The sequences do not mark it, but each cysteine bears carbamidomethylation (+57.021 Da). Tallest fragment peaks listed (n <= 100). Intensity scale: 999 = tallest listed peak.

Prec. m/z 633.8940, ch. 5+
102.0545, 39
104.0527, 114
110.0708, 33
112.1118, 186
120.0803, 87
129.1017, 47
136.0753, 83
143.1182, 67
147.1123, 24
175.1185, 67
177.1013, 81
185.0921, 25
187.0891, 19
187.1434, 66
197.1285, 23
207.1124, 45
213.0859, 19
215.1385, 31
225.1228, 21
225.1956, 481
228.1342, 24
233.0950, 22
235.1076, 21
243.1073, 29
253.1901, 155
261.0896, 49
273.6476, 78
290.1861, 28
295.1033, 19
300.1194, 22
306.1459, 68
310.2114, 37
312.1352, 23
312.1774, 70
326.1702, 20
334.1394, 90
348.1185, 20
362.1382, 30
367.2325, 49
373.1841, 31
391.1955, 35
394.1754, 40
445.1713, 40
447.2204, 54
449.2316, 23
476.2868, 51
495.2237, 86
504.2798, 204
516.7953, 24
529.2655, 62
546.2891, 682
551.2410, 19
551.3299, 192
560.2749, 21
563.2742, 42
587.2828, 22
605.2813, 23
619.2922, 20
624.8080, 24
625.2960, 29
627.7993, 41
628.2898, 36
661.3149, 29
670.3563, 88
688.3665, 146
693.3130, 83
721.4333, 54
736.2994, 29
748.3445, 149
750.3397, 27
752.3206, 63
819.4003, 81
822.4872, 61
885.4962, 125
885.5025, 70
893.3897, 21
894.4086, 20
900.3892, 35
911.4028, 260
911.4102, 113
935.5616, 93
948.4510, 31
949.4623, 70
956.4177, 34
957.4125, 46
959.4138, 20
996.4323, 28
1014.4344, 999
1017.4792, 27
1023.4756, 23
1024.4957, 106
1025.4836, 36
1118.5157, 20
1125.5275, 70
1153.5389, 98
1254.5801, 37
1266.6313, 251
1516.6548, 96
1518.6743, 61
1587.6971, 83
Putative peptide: KFDIPSMESTLNQSAMMETLYSDPHHR - 0.99
Modified residues: none
Theoretical neutral mass: 3164.4365 Da
Precursor error: -0.9 ppm
Intensity explained: 39%
Backbone bonds with an ion: 18 of 26
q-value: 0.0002
Neutral mass: 3164.434 Da
Order not fixed by the main ion series: K1-D3, P5-S6, S9-S14
Ions assigned: 102.05 -> imm E, 104.05 -> imm M, 110.07 -> imm H, 120.08 -> imm F, 136.08 -> imm Y, 175.12 -> y1, 225.12 -> y3(2+), 273.65 -> y4(2+), 300.12 -> int SDP, 312.18 -> y2, 326.17 -> int DIP, 348.12 -> int SME, 362.14 -> int MET, 373.18 -> b3-18, 391.20 -> b3, 445.17 -> int PSME, 449.23 -> y3, 476.29 -> a4, 504.28 -> b4, 529.27 -> y4-17, 546.29 -> y4, 563.27 -> y9(2+), 627.80 -> y10(2+), 661.31 -> y5, 670.36 -> b6-18, 688.37 -> b6, 693.31 -> y11(2+), 748.34 -> y6, 819.40 -> b7, 893.39 -> y7-18, 911.41 -> y7, 948.45 -> b8, 1017.48 -> b9-18, 1024.50 -> y8, 1118.52 -> b10-18, 1125.53 -> y9, 1254.58 -> y10, 1516.65 -> y12, 1587.70 -> y13

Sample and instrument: The proteins were cleaved with trypsin. Which instrument? Orbitrap Fusion Lumos.